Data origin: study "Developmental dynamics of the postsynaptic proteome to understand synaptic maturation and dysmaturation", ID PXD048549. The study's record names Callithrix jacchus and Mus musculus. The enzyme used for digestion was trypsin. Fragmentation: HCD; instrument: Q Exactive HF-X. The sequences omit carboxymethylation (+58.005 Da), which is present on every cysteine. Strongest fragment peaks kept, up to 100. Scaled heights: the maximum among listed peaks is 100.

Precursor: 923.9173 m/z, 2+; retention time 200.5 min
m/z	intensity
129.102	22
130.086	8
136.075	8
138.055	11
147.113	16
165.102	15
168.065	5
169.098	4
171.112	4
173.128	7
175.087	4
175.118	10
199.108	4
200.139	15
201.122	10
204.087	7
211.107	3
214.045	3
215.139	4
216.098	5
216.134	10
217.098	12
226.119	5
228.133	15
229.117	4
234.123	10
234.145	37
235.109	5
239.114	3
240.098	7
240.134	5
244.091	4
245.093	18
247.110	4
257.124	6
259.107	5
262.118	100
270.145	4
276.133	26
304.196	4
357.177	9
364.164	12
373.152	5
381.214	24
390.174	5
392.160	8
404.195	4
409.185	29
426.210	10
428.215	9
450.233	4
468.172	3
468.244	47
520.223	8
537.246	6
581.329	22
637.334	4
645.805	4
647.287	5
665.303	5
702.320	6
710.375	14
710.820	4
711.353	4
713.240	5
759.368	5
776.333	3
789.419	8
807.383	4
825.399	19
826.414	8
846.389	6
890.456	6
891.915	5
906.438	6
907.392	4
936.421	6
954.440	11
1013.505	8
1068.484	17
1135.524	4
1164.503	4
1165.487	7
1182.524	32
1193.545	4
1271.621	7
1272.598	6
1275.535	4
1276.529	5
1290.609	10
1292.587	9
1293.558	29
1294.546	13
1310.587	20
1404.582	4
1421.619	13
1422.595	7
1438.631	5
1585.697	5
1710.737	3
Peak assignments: [(147.113, "y1+"), (234.145, "y2+"), (381.214, "y3+"), (468.244, "y4+"), (581.329, "y5+"), (710.375, "y6+"), (825.399, "y7+"), (954.440, "y8+"), (1068.484, "y9+"), (1182.524, "y10+"), (1310.587, "y11+"), (1438.631, "y12+"), (1585.697, "y13+"), (262.118, "b2+"), (409.185, "b3+"), (537.246, "b4+"), (665.303, "b5+"), (129.102, "y1-H2O+"), (130.086, "y1-NH3+"), (216.134, "y2-H2O+"), (450.233, "y4-H2O+"), (807.383, "y7-H2O+"), (404.195, "y7-H2O++"), (936.421, "y8-H2O+"), (1292.587, "y11-H2O+"), (1293.558, "y11-NH3+"), (1421.619, "y12-NH3+"), (710.820, "y12-H2O++"), (245.093, "b2-NH3+"), (392.160, "b3-NH3+"), (520.223, "b4-NH3+"), (647.287, "b5-H2O+"), (234.123, "a2+"), (173.128, "internal LS-CO"), (201.122, "internal LS"), (216.098, "internal NE-CO"), (217.098, "internal SF-H2O"), (235.109, "internal SF"), (244.091, "internal NE"), (257.124, "internal QQ"), (276.133, "internal FQ"), (390.174, "internal NFQ")]
Best hit: FNFQQNNEDELSFSK
Match confidence: 99%
Mods: none; Elemental formula: C81H115N21O29; Bond coverage: 13 of 14; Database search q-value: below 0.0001; Measured neutral mass: 1845.820 Da; Order not fixed by the main ion series: F1-N2